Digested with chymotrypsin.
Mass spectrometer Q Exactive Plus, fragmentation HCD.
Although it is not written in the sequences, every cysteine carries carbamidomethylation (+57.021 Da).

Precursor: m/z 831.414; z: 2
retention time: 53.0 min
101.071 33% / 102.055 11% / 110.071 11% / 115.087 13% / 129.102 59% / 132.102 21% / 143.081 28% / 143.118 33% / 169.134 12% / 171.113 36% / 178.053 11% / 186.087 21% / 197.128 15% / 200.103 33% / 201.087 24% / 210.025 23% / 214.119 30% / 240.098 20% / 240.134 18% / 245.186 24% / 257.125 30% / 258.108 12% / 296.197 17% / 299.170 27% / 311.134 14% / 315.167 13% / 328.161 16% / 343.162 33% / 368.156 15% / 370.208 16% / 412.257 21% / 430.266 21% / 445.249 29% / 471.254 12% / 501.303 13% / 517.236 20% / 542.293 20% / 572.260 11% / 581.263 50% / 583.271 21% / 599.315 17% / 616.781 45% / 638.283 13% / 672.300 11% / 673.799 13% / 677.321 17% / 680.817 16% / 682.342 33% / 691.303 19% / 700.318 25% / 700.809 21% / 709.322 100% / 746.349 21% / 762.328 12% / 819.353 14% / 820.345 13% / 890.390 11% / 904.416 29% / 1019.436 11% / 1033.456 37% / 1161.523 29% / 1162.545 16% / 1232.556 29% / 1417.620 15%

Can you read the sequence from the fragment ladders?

For precursor m/z 831.414 and charge 2+: neutral mass 1660.813 Da.

Series: y; read from: C-terminus; start: water plus a proton (19.018):
y1 132.102: +113.084 = L/I
y2 245.186: +113.084 = L/I
y4 430.266: +185.080 = maybe A + N, or G + Q; order not shown
y5 501.303: +71.037 = A
The whole peptide (MH+) lies 1160.52 above the last y ion, matching an unread stretch

The b-ion series, read from the N-terminus, with a start of 1.007 (one proton):
b2 143.081: +142.074 = possibly A + A
b3 214.119: +71.038 = A
b4 343.162: +129.043 = E
b5 471.254: +128.092 = K
b6 542.293: +71.039 = A
b7 599.315: +57.022 = G
b8 746.349: +147.034 = M(+15.99)
b10 904.416: +158.067 = maybe A + S, or G + T; order not shown
b11 1033.456: +129.040 = E
b12 1161.523: +128.067 = Q
b13 1232.556: +71.033 = A

Putting the steps together: <gap 142.074>AEKAGM[+15.9949]<gap 158.067>EQA<gap 185.080>LL. This is not a full sequence. Read L as L or I.

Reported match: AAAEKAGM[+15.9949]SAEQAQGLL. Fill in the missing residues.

AA weighs 142.074, for the gap of 142.074.
SA weighs 158.069, for the gap of 158.067.
QG weighs 185.080, for the gap of 185.080.
The whole peptide comes to 1660.809 Da, against 1660.813 measured.

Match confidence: 0.99
Interpreted peaks: 101.071 Imm-Q, 102.055 Imm-E, 115.087 a2, 132.102 y1, 143.081 b2, 143.118 internal GL-CO, 171.113 internal GL, 186.087 internal QG, 200.103 internal QA, 201.087 internal AE, 214.119 b3, 240.098 internal EQ-H2O, 245.186 y2, 257.125 internal AQG, 258.108 internal EQ, 299.170 internal QGL, 315.167 a4, 328.161 internal QAQ, 343.162 b4, 370.208 internal AQGL, 412.257 y4-H2O, 430.266 y4, 471.254 b5, 501.303 y5, 517.236 b11^2+, 542.293 b6, 572.260 b12-H2O^2+, 581.263 b12^2+, 599.315 b7, 616.781 b13^2+, 672.300 b14-NH3^2+, 680.817 b14^2+, 700.318 b15-H2O^2+, 700.809 b15-NH3^2+, 709.322 b15^2+, 746.349 b8, 904.416 b10, 1033.456 b11, 1161.523 b12, 1232.556 b13